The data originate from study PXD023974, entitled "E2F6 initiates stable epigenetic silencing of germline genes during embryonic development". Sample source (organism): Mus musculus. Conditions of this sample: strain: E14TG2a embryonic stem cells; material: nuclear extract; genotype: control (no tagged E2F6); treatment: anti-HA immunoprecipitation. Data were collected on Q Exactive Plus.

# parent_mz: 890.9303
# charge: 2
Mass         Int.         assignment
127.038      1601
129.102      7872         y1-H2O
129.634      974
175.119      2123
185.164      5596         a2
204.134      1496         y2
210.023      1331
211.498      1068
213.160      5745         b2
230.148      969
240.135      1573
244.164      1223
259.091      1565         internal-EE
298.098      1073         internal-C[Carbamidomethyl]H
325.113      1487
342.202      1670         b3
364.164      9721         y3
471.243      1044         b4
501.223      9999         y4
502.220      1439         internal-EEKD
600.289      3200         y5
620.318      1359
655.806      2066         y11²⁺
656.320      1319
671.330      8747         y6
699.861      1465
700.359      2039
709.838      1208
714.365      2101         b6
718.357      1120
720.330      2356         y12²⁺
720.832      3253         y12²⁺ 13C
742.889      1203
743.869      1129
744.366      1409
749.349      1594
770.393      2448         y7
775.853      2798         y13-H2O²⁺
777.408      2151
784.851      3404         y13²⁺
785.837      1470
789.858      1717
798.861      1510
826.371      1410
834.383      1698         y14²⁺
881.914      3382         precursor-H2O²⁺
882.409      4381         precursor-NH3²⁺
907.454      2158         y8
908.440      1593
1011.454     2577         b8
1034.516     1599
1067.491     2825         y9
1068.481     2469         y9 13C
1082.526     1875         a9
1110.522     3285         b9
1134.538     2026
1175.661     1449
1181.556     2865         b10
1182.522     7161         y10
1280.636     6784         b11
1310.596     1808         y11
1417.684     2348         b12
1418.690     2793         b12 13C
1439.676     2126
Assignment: LVEEKDC[Carbamidomethyl]HVAVHC[Carbamidomethyl]GK
ID confidence: 0.99
Modified residues: carbamidomethylation on C7 and carbamidomethylation on C13
Formula: C74H121N23O24S2
Calculated mass: 1779.8396 Da
Explained intensity: 74%
Protein: Protein Jumonji (Jarid2, Q62315)
Position in protein: 851-865
Species: Mus musculus